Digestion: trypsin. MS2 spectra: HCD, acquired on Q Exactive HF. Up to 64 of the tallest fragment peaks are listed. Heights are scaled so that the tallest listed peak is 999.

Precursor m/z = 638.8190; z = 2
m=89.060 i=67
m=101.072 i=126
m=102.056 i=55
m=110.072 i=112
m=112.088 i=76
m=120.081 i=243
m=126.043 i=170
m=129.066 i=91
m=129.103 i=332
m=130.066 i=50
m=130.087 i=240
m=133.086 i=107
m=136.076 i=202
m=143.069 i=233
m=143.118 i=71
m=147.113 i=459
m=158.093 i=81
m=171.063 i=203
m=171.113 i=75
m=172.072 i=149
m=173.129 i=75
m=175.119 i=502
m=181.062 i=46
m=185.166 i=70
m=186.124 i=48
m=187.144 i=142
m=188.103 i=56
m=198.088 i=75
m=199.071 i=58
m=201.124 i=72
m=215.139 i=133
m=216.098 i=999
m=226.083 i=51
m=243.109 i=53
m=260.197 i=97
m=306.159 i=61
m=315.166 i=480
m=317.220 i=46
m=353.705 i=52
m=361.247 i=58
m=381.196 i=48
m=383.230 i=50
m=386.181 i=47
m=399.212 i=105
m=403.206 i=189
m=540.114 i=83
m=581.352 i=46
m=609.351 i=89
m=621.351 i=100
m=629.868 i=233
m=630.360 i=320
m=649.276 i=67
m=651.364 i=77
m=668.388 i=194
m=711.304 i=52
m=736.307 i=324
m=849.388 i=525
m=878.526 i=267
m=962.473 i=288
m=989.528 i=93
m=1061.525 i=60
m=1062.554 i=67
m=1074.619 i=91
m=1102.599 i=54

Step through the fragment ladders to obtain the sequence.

Precursor at m/z 638.8190 and 2+, hence neutral mass 1275.623 Da.

We read the y series from the C-terminus, starting from water plus a proton (19.018):
y1 175.119: +156.101 = R
y3 403.206: +228.087 = maybe M + P, or N + N; order not shown
y5 649.276: +246.070 = maybe D + M; order not shown
y6 736.307: +87.031 = S
y7 849.388: +113.081 = L/I
y8 962.473: +113.085 = L/I
From the last y ion to the whole peptide (MH+): 314.16 = maybe K + W, or Q + W; order not shown

The b ladder begins at 1.007 (a proton) and is read from the N-terminus:
b2 216.098: +215.091 = maybe N + T, or Q + S; order not shown
b3 315.166: +99.068 = V

Combined: [gap 215.091]VLLS[gap 246.070][gap 228.087]R. These steps give only the mass of each gap. L stands for leucine or isoleucine, which have the same mass.

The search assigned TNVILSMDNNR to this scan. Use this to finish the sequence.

Gap 215.091 -> TN (215.091)
Gap 246.070 -> MD (246.067)
Gap 228.087 -> NN (228.086)
Whole peptide: calculated 1275.624 Da, measured 1275.623.

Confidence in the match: 0.99
Annotated peaks:
mz,ion
112.09,imm. R-17
158.09,y1-17
175.12,y1
188.10,a2
198.09,b2-18
199.07,b2-17
216.10,b2
315.17,b3
386.18,y3-17
403.21,y3
649.28,y5
736.31,y6
849.39,y7
962.47,y8